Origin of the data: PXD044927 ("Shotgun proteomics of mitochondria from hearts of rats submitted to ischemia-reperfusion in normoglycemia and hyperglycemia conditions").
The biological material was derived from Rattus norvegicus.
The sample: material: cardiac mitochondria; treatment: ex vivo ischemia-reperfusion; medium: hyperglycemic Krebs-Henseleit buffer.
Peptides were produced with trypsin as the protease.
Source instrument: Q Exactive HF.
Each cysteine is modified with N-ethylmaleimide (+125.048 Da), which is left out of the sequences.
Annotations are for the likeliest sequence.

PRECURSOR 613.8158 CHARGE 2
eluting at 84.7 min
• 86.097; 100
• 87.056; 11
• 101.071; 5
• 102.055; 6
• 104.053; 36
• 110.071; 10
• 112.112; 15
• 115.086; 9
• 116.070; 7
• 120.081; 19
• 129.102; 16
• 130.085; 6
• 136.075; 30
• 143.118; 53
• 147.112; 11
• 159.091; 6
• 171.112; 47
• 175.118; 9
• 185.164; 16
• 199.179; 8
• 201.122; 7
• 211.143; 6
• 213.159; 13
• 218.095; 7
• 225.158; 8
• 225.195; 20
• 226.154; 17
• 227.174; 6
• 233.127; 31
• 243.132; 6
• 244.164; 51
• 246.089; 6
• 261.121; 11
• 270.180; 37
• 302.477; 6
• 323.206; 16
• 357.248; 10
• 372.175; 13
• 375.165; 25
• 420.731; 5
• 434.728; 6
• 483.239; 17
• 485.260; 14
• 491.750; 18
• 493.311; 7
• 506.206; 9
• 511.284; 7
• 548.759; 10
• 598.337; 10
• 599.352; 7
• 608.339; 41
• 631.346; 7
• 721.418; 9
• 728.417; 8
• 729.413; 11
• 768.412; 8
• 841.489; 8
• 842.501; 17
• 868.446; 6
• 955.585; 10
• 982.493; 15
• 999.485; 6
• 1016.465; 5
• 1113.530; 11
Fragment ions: y1 +K 147.112, y5 608.339, y6 +L 721.418, y7 +M(+15.99) 868.446, y7++ 434.728, y8 +M 999.485, y9 +N 1113.530, b4 506.206, y1-H2O 129.102, y1-NH3 130.085, y9-NH3++ 548.759, imm. L/I 86.097, imm. N 87.056, imm. M 104.053, imm. Y 136.075
Candidate peptides:
1) INMM(+15.99)LANLYK (prob. 55%)
2) INM(+15.99)MLANLYK (prob. 45%)
Organism: Rattus norvegicus
Observed mass: 1225.617 Da
Probable second peptide in the scan: GIVLLEELLPK/2 at m/z 612.38, with b2 171.112, y2 244.164, b3 270.180, y3 357.248, y6 728.417, y7 841.489